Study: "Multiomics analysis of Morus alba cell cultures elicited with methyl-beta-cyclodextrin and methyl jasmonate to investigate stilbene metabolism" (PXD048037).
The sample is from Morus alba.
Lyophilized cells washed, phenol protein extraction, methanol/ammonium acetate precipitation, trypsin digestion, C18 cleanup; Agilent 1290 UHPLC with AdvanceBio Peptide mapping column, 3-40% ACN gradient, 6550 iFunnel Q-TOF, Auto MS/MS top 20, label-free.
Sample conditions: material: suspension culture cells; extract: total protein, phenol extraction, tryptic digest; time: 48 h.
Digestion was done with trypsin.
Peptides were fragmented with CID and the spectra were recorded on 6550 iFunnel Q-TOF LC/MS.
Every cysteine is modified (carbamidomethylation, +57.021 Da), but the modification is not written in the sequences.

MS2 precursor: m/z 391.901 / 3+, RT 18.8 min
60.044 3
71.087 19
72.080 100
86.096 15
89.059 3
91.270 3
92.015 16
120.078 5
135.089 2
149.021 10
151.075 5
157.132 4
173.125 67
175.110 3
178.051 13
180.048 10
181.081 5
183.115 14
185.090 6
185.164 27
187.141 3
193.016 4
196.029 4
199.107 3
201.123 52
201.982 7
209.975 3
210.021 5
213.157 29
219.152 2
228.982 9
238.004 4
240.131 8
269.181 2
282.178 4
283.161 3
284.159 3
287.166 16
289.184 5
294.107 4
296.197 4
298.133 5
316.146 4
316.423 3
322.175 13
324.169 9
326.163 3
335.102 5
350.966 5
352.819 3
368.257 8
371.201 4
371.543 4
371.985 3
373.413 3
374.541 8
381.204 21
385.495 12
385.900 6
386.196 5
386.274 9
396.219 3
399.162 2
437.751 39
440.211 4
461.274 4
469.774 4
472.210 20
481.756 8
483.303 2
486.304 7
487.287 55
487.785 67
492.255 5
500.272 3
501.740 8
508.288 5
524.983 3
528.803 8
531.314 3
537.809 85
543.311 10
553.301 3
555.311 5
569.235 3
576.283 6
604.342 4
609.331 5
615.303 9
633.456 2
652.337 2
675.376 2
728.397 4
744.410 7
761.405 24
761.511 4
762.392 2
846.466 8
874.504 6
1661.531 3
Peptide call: VTVISTSPNKK 99%
Modifications: none
Elemental formula: C51H92N14O17
Theoretical neutral mass: 1172.6765 Da
Explained intensity: 55%
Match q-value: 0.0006
Neutral mass: 1172.681 Da
Residues whose order the peaks leave open: S5-T6, P8-K11
Peak identities: [(72.080, "immonium V"), (537.809, "y10^2"), (487.785, "y9^2 13C"), (173.125, "a2"), (487.287, "y9^2"), (201.123, "b2"), (437.751, "y8^2"), (761.405, "y7"), (381.204, "y7^2"), (287.166, "y5^2"), (86.096, "immonium L/I"), (183.115, "b2-H2O"), (528.803, "y10-H2O^2"), (486.304, "y4"), (385.900, "parent-H2O^3"), (874.504, "y8"), (185.090, "SP internal"), (282.178, "b3-H2O"), (60.044, "immonium S")]